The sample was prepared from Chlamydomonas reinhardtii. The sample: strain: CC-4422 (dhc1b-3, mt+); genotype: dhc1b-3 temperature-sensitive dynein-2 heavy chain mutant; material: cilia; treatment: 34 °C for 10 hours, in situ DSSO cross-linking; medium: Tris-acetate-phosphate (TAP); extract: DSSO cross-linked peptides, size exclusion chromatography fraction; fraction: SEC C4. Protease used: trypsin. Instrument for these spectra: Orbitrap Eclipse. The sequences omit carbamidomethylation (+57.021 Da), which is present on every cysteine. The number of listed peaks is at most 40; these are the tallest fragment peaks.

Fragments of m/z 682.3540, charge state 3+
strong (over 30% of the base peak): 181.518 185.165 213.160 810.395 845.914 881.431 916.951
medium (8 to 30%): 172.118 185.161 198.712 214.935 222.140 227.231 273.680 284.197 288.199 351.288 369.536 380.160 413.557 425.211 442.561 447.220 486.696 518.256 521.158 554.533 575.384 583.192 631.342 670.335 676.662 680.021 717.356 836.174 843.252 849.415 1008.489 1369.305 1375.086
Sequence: IVAAAWNKDNIM(+15.99)ALAGQDK
Confidence: almost certain
Modified residues: oxidation on M12 | Molecular formula: C89H145N25O28S | Calculated mass: 2044.0412 Da | Precursor error: -0.5 ppm | Explained intensity: 54% | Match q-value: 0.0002 | Protein: Intraflagellar transport protein 144 (IFT144, A9XPA7) | Protein positions: 153-171 | Precursor neutral mass: 2044.040 Da | Residues the ladder does not order: I1-V2, N7-I11, M12-A13, G16-K19
Peaks accounted for: y4 (447.220), y5 (518.256), y6 (631.342), y8 (849.415), y8²⁺ (425.211), y13²⁺ (717.356), y14²⁺ (810.395), y15²⁺ (845.914), y16²⁺ (881.431), y17²⁺ (916.951), b2 (213.160), b3 (284.197), a2 (185.165)